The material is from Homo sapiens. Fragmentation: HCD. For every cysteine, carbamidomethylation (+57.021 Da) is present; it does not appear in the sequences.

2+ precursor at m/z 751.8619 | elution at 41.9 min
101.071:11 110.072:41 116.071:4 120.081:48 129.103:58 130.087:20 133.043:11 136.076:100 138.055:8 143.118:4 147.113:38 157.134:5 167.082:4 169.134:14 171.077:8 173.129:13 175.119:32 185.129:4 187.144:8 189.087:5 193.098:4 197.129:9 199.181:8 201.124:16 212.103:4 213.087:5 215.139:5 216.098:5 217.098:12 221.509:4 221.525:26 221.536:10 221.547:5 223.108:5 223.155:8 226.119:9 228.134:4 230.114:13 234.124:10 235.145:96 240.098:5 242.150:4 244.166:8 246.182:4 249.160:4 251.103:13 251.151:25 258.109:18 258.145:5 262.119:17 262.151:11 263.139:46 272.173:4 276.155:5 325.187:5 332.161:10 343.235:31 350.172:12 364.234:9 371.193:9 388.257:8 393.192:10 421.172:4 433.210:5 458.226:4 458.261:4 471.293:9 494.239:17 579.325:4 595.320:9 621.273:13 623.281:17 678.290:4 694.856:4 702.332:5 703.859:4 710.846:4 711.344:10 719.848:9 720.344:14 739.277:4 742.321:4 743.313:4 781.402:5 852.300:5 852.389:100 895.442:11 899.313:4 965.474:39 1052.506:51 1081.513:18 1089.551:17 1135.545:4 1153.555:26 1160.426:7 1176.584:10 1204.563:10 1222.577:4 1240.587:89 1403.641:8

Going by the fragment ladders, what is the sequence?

Precursor at m/z 751.8619 and 2+, hence neutral mass 1501.709 Da.

y series, C-terminal end first, starting from the mass of water plus a proton (19.018):
y1 175.119: +156.101 = R
y2 262.151: +87.032 = S
y3 393.192: +131.041 = M
y4 494.239: +101.047 = T
y5 623.281: +129.042 = E
y7 852.389: +229.108 = maybe Q + T; order not shown
y8 965.474: +113.085 = L/I
y9 1052.506: +87.032 = S
y10 1153.555: +101.049 = T
y11 1240.587: +87.032 = S
y12 1403.641: +163.054 = Y
Last y ion to MH+: 99.08 = V

b ions read from the N-terminal end; the starting point is a proton (1.007):
b2 263.139: +262.132 = maybe V + Y; order not shown
b3 350.172: +87.033 = S

What the steps support is VYSTSL[229.108]ETMSR; they leave the rest open. Any L could be I.

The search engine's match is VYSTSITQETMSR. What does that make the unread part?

- TQ: calculated 229.106, observed 229.108
Its calculated mass is 1501.708 Da, and the precursor gives 1501.709.

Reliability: high
Annotated peaks: imm(Q) (101.071), imm(Y) (136.076), internal-ST-H2O (171.077), internal-SI-CO (173.129), y1 (175.119), internal-IT-CO (187.144), internal-ST (189.087), internal-IT-H2O (197.129), internal-SI (201.124), internal-TQ-H2O (212.103), internal-IT (215.139), internal-YS-CO (223.108), internal-TQ (230.114), a2 (235.145), internal-QE-H2O (240.098), internal-YS (251.103), internal-QE (258.109), y2 (262.151), b2 (263.139), b3-H2O (332.161), b3 (350.172), y3 (393.192), b4-H2O (433.210), y4 (494.239), y5 (623.281), y12 2+ (702.332), y7 (852.389), y8 (965.474), y9 (1052.506), y10-H2O (1135.545), y10 (1153.555), y11-H2O (1222.577), y11 (1240.587), y12 (1403.641)